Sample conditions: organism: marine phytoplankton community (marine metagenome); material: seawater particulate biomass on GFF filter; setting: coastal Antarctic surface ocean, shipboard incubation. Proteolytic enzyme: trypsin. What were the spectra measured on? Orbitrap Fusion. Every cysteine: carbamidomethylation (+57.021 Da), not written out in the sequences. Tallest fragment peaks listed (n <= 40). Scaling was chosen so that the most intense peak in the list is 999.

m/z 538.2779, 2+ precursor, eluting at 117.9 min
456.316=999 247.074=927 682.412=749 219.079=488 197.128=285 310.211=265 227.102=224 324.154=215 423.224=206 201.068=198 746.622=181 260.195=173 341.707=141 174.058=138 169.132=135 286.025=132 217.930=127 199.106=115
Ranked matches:
1. MDFPEPVIK | firm
Modifications: none | Chemical formula: C50H78N10O14S | Monoisotopic mass: 1074.5420 Da | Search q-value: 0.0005 | Order taken from the database: M1-D2, P4-E5, P6-V7, I8-K9
Peak annotations: y2 = 260.195; y4 = 456.316; y6 = 682.412; y6 2+ = 341.707; b2 = 247.074; a2 = 219.079; internal-PV-CO = 169.132; internal-PV = 197.128; internal-PE-CO = 199.106; internal-PE = 227.102; internal-PVI = 310.211; internal-PEP = 324.154; internal-PEPV = 423.224